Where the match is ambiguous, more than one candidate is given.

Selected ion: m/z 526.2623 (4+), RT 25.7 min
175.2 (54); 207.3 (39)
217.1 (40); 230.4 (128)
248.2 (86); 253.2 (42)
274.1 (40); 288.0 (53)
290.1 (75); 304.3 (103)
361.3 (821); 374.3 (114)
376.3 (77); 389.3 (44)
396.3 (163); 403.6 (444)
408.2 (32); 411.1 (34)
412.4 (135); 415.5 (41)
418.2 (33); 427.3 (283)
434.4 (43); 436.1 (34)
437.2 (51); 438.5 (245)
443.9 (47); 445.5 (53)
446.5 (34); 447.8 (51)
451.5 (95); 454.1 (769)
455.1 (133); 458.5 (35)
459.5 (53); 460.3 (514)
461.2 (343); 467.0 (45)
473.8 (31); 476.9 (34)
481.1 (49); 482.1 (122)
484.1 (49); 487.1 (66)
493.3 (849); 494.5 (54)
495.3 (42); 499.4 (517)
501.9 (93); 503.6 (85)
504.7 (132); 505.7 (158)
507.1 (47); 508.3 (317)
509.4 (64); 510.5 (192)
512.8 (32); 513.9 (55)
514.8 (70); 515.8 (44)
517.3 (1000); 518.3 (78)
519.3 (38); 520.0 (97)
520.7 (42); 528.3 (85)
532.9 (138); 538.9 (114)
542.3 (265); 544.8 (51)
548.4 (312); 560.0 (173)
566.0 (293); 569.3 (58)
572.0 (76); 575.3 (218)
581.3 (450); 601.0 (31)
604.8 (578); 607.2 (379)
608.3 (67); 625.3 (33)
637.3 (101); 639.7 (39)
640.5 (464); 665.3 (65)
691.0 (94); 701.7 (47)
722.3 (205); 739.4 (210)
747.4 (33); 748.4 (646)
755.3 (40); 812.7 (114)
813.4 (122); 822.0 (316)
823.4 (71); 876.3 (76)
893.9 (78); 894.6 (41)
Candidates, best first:
* [+229.1629]-HAHGDQYK[+42.0106]ATDFVADR, probability 99%
Chemical formula: C89[13C]4H137N26[15N]O29 | Theoretical neutral mass: 2101.0180 Da | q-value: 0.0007 | Source protein: Isocitrate dehydrogenase [NADP], mitochondrial (IDH2, P48735) | Protein positions: 173-188 | Species: Homo sapiens | Precursor neutral mass: 2101.020 Da
Fragment assignments: 175.2 -> y1+, 290.1 -> y2+, 304.3 -> y5++, 361.3 -> y3+, 374.3 -> b5++, 403.6 -> b8+++, 412.4 -> y7++, 438.5 -> b6++ or b2+, 460.3 -> y4+, 499.4 -> b11+++, 520.0 -> b7++, 532.9 -> y9++, 548.4 -> b12+++, 575.3 -> b3+, 581.3 -> b13+++, 604.8 -> b8++, 607.2 -> y5+, 608.3 -> y5+ isotope, 640.5 -> b9++, 691.0 -> b10++, 722.3 -> y6+, 739.4 -> b11-H2O++, 747.4 -> b5+, 748.4 -> b11++, 822.0 -> b12++, 823.4 -> y7+

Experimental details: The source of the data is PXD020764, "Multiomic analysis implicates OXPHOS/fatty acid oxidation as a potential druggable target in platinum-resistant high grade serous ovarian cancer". Biological source: Homo sapiens. Proteins were cut into peptides with trypsin. How were the spectra acquired? On Orbitrap Fusion, using CID. Fragment masses are of low resolution, good to about 0.5 m/z.